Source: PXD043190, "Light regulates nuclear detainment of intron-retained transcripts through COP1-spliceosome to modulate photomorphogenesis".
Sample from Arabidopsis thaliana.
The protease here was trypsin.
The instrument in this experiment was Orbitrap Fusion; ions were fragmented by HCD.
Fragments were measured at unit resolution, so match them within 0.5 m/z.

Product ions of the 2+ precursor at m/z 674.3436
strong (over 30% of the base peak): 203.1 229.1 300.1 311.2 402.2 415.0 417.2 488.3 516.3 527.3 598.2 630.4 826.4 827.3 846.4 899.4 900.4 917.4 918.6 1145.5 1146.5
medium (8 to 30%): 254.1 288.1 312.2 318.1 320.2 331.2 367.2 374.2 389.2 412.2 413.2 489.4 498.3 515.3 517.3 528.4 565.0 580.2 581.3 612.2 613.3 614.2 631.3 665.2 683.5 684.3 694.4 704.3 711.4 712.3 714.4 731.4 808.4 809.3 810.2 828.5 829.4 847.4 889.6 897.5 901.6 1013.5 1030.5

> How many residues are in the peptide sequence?
A total of 13 residues.

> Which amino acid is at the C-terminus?
The residue is leucine or isoleucine (L/I).

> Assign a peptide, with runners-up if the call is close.
- VGYPVNTDALDAL [0.99]

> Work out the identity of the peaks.
- 203.1: y2
- 318.1: y3
- 320.2: b3
- 417.2: b4
- 516.3: b5
- 630.4: b6
- 731.4: b7
- 846.4: b8
- 917.4: b9
- 1030.5: b10
- 1145.5: b11
- 498.3: b5-H2O
- 612.2: b6-H2O
- 613.3: b6-NH3
- 714.4: b7-NH3
- 829.4: b8-NH3
- 899.4: b9-H2O
- 900.4: b9-NH3
- 1013.5: b10-NH3
- 389.2: a4
- 488.3: a5
- 517.3: b5 13C
- 614.2: b6-NH3 13C
- 631.3: b6 13C
- 847.4: b8 13C
- 901.6: b9-NH3 13C
- 1146.5: b11 13C

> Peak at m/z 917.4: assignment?
Identity of m/z 917.4: b9 - the first 9 residues (VGYPVNTDA), charge 1+.

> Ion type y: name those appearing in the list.
y2 and y3.

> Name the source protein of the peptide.
Dihydrolipoyllysine-residue acetyltransferase component 4 of pyruvate dehydrogenase complex, chloroplastic (LTA2, Q9SQI8), residues 286 to 298 (not unique: other genes encoding it, 2).

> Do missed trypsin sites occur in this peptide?
None.